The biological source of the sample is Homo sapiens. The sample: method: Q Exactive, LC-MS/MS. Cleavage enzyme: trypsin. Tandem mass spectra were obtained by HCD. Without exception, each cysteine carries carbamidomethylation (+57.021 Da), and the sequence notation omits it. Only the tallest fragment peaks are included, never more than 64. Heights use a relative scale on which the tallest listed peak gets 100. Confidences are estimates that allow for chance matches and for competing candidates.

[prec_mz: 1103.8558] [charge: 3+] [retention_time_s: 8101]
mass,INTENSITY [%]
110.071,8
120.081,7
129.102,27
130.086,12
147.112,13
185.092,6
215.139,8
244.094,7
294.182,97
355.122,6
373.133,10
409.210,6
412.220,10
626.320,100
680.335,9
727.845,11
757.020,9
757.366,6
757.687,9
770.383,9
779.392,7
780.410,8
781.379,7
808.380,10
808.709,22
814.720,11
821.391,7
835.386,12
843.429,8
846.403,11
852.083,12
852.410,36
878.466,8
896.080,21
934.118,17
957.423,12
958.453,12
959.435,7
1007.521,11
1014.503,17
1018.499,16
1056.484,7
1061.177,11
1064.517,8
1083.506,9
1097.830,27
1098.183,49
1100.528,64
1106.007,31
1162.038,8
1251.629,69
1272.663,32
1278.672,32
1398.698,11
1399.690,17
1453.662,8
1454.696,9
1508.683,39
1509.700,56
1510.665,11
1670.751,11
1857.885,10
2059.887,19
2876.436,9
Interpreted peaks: 120.081 [imm. F] | 129.102 [y1-H2O+] | 130.086 [y1-NH3+] | 147.112 [y1+] | 185.092 [internal-PS] | 244.094 [internal-EN] | 294.182 [y2+] | 355.122 [b3-H2O+] | 373.133 [b3+] | 409.210 [y3+] | 412.220 [internal-PSIN] | 626.320 [y10++] | 680.335 [y5+] | 770.383 [b6+] | 779.392 [y6+] | 835.386 [y14++] | 878.466 [y7+] | 1007.521 [y8+] | 1083.506 [b9-NH3+] | 1097.830 [parent-H2O+++] | 1098.183 [parent-NH3+++] | 1100.528 [b9+] | 1251.629 [y10+] | 1508.683 [b26++]
Proposed sequence: EENLQRTTQPSINESESDPFEVVRDDFK
Conf.: highly likely
Modifications: none; Formula: C140H217N39O54; Calculated monoisotopic mass: 3308.5433 Da; Mass error: +0.7 ppm; Cleavages seen: 12 of 27; Protein: Nucleolar protein 8 (NOL8, Q76FK4); Protein positions: 315-342; Protein's organism: Homo sapiens; Measured neutral mass: 3308.546 Da; Order not fixed by the main ion series: E1-N3, L4-R6, T7-Q9, P10-E14, S15-D18, P19-F20, R24-D25